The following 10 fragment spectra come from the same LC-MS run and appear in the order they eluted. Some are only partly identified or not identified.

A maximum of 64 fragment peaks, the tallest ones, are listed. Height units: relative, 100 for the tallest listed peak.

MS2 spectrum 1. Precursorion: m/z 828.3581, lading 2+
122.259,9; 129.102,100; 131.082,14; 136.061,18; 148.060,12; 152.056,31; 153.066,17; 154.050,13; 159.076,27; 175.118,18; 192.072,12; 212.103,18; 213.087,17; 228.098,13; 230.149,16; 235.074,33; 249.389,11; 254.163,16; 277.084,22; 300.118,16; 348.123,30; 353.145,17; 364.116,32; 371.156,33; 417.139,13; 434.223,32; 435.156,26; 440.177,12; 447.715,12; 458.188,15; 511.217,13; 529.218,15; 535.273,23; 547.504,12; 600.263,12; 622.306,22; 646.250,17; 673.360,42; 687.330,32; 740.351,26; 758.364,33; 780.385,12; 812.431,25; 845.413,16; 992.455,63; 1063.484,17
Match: ASASM(+15.99)EAPDSASTKASE [99%]
Mods: oxidation on M5 | Residues whose order the peaks leave open: A1-S2, A3-E6, P8-D9, S10-A11, K14-S16
Ion assignments:
| m/z | ion |
|---|---|
| 148.060 | y1 |
| 434.223 | y4 |
| 535.273 | y5 |
| 622.306 | y6 |
| 780.385 | y8 |
| 992.455 | y10 |
| 1063.484 | y11 |
| 159.076 | b2 |
| 212.103 | b3-18 |
| 600.263 | b7-64 |
| 646.250 | b7-18 |
| 131.082 | a2 |
| 300.118 | int PDS |
| 348.123 | int M(+15.99)EA |
| 364.116 | int SM(+15.99)E |
| 371.156 | int APDS |
| 435.156 | int ASM(+15.99)E |
| 458.188 | int PDSAS |

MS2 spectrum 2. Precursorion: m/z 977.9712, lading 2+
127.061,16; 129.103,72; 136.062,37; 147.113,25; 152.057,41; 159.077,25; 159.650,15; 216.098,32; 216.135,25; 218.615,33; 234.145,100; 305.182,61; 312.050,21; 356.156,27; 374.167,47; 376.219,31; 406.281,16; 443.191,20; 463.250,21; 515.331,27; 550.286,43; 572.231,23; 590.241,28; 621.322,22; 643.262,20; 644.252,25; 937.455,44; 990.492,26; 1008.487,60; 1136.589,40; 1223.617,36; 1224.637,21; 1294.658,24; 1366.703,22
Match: ASNTSEAASKASQTASSAASK [99%]
Mods: none | Residues whose order the peaks leave open: A1-S2, N3-T4, S5-E6, S12-T14
Ion assignments:
| m/z | ion |
|---|---|
| 147.113 | y1 |
| 234.145 | y2 |
| 305.182 | y3 |
| 376.219 | y4 |
| 463.250 | y5 |
| 550.286 | y6 |
| 621.322 | y7 |
| 937.455 | y10 |
| 1008.487 | y11 |
| 1136.589 | y12 |
| 1223.617 | y13 |
| 1294.658 | y14 |
| 159.077 | b2 |
| 374.167 | b4 |
| 590.241 | b6 |
| 129.103 | y1-18 |
| 216.135 | y2-18 |
| 990.492 | y11-18 |
| 356.156 | b4-18 |
| 443.191 | b5-18 |
| 572.231 | b6-18 |
| 643.262 | b7-18 |
| 644.252 | b7-17 |
| 216.098 | int NT |

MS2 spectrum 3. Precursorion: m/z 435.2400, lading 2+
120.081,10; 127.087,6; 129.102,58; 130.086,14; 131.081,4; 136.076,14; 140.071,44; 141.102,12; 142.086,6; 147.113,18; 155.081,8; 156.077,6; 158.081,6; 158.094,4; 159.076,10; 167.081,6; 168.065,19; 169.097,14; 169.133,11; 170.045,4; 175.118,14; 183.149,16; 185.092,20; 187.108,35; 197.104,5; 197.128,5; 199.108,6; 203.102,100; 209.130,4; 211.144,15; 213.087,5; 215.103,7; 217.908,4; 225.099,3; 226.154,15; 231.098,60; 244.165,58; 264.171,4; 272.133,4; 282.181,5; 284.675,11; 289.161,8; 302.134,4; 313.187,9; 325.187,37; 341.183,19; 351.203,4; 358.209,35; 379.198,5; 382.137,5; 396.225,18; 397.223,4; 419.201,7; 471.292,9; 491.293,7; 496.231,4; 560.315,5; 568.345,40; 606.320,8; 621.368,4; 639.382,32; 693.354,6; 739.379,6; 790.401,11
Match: TEAPINPK [99%]
Mods: none | Residues whose order the peaks leave open: T1-E2
Ion assignments:
| m/z | ion |
|---|---|
| 147.113 | y1 |
| 244.165 | y2 |
| 358.209 | y3 |
| 471.292 | y4 |
| 568.345 | y5 |
| 284.675 | y5^2 |
| 639.382 | y6 |
| 231.098 | b2 |
| 302.134 | b3 |
| 129.102 | y1-18 |
| 130.086 | y1-17 |
| 226.154 | y2-18 |
| 341.183 | y3-17 |
| 213.087 | b2-18 |
| 203.102 | a2 |
| 141.102 | int AP-28 |
| 169.097 | int AP |
| 183.149 | int PI-28 |
| 211.144 | int PI |
| 282.181 | int API |
| 325.187 | int PIN |
| 396.225 | int APIN |

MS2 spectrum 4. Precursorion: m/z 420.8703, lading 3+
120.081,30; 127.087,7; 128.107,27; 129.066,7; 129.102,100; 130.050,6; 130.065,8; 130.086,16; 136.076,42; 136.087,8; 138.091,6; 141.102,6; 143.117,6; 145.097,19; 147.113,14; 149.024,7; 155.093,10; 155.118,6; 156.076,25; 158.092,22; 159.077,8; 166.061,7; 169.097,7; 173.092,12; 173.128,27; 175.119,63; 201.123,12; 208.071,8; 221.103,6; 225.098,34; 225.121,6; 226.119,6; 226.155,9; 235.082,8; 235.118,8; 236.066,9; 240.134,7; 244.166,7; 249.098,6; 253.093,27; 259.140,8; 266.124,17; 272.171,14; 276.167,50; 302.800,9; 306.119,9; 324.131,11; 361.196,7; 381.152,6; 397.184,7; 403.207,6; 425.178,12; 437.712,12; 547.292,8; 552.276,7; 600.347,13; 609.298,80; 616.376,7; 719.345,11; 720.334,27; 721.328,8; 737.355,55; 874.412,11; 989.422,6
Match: VTADHQGFETR [99%]
Mods: none | Residues whose order the peaks leave open: V1-T2, A3-D4, F8-E9
Ion assignments:
| m/z | ion |
|---|---|
| 175.119 | y1 |
| 276.167 | y2 |
| 552.276 | y4 |
| 609.298 | y5 |
| 737.355 | y6 |
| 874.412 | y7 |
| 437.712 | y7^2 |
| 201.123 | b2 |
| 158.092 | y1-17 |
| 259.140 | y2-17 |
| 719.345 | y6-18 |
| 720.334 | y6-17 |
| 173.128 | a2 |
| 244.166 | a3 |
| 145.097 | int TA-28 |
| 173.092 | int TA |
| 225.098 | int DH-28 |
| 253.093 | int DH |
| 266.124 | int HQ |
| 324.131 | int ADH |
| 381.152 | int DHQ |
| 425.178 | int TADH |
| 120.081 | immonium F |

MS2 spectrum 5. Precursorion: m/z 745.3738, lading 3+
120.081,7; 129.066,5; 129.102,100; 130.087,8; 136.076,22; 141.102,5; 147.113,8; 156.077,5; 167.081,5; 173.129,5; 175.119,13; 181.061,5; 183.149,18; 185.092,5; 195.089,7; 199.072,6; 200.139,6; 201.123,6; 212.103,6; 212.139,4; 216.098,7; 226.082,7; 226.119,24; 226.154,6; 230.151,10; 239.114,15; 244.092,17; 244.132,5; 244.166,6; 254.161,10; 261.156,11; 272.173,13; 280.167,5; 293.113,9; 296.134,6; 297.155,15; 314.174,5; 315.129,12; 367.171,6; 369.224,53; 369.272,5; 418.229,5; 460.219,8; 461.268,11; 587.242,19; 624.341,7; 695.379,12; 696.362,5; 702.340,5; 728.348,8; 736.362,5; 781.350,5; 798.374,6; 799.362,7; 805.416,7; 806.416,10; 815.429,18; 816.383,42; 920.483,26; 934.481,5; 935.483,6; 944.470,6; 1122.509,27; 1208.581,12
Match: TKPSGSSGNPISSNPQAYSINK [90%]
Mods: none | Residues whose order the peaks leave open: T1-K2, P3-G8, P10-I11, S12-N14, P15-Q16, S19-I20
Ion assignments:
| m/z | ion |
|---|---|
| 147.113 | y1 |
| 261.156 | y2 |
| 461.268 | y4 |
| 624.341 | y5 |
| 695.379 | y6 |
| 920.483 | y8 |
| 1208.581 | y11 |
| 230.151 | b2 |
| 702.340 | b8 |
| 816.383 | b9 |
| 129.102 | y1-18 |
| 130.087 | y1-17 |
| 244.132 | y2-17 |
| 805.416 | y7-18 |
| 806.416 | y7-17 |
| 212.139 | b2-18 |
| 798.374 | b9-18 |
| 799.362 | b9-17 |
| 297.155 | int PQA |
| 460.219 | int PQAY |
| 136.076 | immonium Y |

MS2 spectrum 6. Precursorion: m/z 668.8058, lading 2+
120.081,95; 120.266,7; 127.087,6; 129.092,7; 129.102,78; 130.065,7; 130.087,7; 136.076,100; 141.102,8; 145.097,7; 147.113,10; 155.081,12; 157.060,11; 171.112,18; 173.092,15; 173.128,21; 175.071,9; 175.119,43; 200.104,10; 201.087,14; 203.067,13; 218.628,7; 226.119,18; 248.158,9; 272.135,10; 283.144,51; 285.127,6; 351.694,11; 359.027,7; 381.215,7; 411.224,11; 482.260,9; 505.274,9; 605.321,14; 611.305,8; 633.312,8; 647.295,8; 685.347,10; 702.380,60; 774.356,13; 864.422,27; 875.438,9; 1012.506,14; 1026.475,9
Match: EAAQYYEAYTK [95%]
Mods: none | Residues whose order the peaks leave open: E1-A2, A3-Y5
Ion assignments:
| m/z | ion |
|---|---|
| 147.113 | y1 |
| 248.158 | y2 |
| 411.224 | y3 |
| 482.260 | y4 |
| 611.305 | y5 |
| 774.356 | y6 |
| 201.087 | b2 |
| 129.102 | y1-18 |
| 130.087 | y1-17 |
| 173.092 | a2 |
| 136.076 | immonium Y |

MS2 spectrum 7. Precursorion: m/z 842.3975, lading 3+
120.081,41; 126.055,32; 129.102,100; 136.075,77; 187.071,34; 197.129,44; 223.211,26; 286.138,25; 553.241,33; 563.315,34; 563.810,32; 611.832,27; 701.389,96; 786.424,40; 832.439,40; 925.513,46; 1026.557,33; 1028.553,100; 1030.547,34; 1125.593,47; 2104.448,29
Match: GEVADAHDEQYSPPPVMPTQSLR with an M+1 precursor [90%]
Mods: none | Residues whose order the peaks leave open: G1-E2, A4-S12, P15-V16, P18-R23
Ion assignments:
| m/z | ion |
|---|---|
| 701.389 | y6 |
| 832.439 | y7 |
| 1028.553 | y9 |
| 1125.593 | y10 |
| 563.315 | y10^2 |
| 611.832 | y11^2 |
| 187.071 | b2 |
| 286.138 | b3 |
| 197.129 | int PV |
| 136.075 | immonium Y |

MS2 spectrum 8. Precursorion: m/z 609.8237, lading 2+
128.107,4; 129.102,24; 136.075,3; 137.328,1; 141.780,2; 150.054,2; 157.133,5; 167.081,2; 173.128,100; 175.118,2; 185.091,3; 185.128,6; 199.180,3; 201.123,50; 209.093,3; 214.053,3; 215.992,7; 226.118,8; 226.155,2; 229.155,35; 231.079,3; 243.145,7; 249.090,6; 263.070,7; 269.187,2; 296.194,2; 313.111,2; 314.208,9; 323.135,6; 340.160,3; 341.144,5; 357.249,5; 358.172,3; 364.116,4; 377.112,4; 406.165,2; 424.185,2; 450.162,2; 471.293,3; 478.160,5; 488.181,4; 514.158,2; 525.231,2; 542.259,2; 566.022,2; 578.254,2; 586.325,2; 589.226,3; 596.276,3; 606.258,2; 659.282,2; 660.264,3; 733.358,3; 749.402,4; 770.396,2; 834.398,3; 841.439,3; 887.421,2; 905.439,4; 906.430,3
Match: SLLATM(+15.99)DNKPL [99%]
Mods: oxidation on M6 | Residues whose order the peaks leave open: S1-L2, P10-L11
Ion assignments:
| m/z | ion |
|---|---|
| 229.155 | y2 |
| 357.249 | y3 |
| 471.293 | y4 |
| 586.325 | y5 |
| 733.358 | y6 |
| 834.398 | y7 |
| 905.439 | y8 |
| 201.123 | b2 |
| 314.208 | b3 |
| 358.172 | y6-18^2 |
| 841.439 | y8-64 |
| 887.421 | y8-18 |
| 296.194 | b3-18 |
| 173.128 | a2 |
| 157.133 | int LA-28 |
| 185.128 | int LA |
| 226.155 | int KP |
| 231.079 | int TM(+15.99)-18 |
| 243.145 | int NK |
| 249.090 | int TM(+15.99) |
| 263.070 | int M(+15.99)D |
| 364.116 | int TM(+15.99)D |
| 377.112 | int M(+15.99)DN |
| 478.160 | int TM(+15.99)DN |

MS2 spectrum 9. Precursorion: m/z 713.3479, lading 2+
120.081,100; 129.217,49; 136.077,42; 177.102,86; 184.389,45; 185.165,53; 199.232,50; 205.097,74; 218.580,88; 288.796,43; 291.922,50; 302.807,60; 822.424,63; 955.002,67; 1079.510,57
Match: GFAAEQGSFAVWR [75%]; alternatively another sequence or form [25%]
Ion assignments:
| m/z | ion |
|---|---|
| 822.424 | y7 |
| 1079.510 | y9 |
| 205.097 | b2 |
| 177.102 | a2 |
| 120.081 | immonium F |

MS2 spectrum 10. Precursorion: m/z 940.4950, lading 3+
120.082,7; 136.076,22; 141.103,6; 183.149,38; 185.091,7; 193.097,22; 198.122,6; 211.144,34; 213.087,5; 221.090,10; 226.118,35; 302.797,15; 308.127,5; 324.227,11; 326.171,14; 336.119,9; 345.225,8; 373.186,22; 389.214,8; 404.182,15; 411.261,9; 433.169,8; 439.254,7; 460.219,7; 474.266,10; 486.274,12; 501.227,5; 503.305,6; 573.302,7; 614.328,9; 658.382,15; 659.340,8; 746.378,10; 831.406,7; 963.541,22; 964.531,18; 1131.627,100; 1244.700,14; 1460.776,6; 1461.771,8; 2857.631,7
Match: GYDPLLSPQFLQSEIPAPAHAIEAVR [90%]
Mods: none | Residues whose order the peaks leave open: G1-Y2, P8-Q12, S13-E14, P16-A17, P18-H20, A21-I22, A24-R26
Ion assignments:
| m/z | ion |
|---|---|
| 345.225 | y3 |
| 474.266 | y4 |
| 658.382 | y6 |
| 963.541 | y9 |
| 1131.627 | y11 |
| 1244.700 | y12 |
| 1460.776 | y14 |
| 221.090 | b2 |
| 336.119 | b3 |
| 433.169 | b4 |
| 659.340 | b6 |
| 746.378 | b7 |
| 389.214 | y7-18^2 |
| 193.097 | a2 |
| 308.127 | a3 |
| 183.149 | int PL-28 |
| 185.091 | int SP |
| 198.122 | int PQ-28 |
| 211.144 | int PL |
| 213.087 | int DP |
| 226.118 | int PQ |
| 324.227 | int PLL |
| 326.171 | int DPL |
| 373.186 | int PQF |
| 411.261 | int PLLS |
| 439.254 | int DPLL |
| 460.219 | int SPQF |
| 486.274 | int PQFL |
| 614.328 | int PQFLQ |
| 120.082 | immonium F |
| 136.076 | immonium Y |
| 1461.771 | y14+i |

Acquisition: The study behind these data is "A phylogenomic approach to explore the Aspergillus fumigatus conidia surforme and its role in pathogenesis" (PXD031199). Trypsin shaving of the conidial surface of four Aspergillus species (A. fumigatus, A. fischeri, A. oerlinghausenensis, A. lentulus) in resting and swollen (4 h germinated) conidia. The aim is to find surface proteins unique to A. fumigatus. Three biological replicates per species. Sample conditions: material: conidial surface peptides (trypsin shaving); medium: potato dextrose agar. Proteins were digested with trypsin. Acquisition instrument: Q Exactive HF.